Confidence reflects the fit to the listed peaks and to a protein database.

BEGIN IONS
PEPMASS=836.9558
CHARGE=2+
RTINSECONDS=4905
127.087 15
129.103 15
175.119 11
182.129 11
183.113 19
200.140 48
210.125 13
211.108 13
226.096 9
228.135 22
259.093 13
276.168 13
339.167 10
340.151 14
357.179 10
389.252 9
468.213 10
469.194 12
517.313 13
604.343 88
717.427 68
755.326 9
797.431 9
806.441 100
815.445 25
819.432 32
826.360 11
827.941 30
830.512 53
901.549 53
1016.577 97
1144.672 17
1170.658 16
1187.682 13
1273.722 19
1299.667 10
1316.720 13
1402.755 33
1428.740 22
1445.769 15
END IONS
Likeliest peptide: QVEDKDQLISQLTR (confidence 70%) / QVDEKDQLISQLTR (confidence 5%) / something unlisted (confidence 25%)
These differ by one swap of neighbours.
Precursor neutral mass: 1671.897 Da
Peaks accounted for for the first candidate: 175.119 (y1), 200.140 (a2), 210.125 (b2-H2O), 211.108 (b2-NH3), 228.135 (b2), 276.168 (y2), 339.167 (b3-H2O), 340.151 (b3-NH3), 357.179 (b3), 389.252 (y3), 517.313 (y4), 604.343 (y5), 717.427 (y6), 826.360 (b7-NH3), 827.941 (p-H2O^2), 830.512 (y7), 1316.720 (y11), 1428.740 (y12-NH3), 1445.769 (y12)

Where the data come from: The study's record names Anolis carolinensis and Pogona vitticeps. The study tests whether genes linked to claws (hair keratin homologs and epidermal differentiation complex genes EDYM1 and EDCCs) are expressed as proteins in lizard claws. Claws or claw-bearing toes and skin of the green anole and bearded dragon were compared by shotgun proteomics. Sample details: material: back skin. enzyme=trypsin. Instrument: Orbitrap Exploris 480; fragmentation: HCD.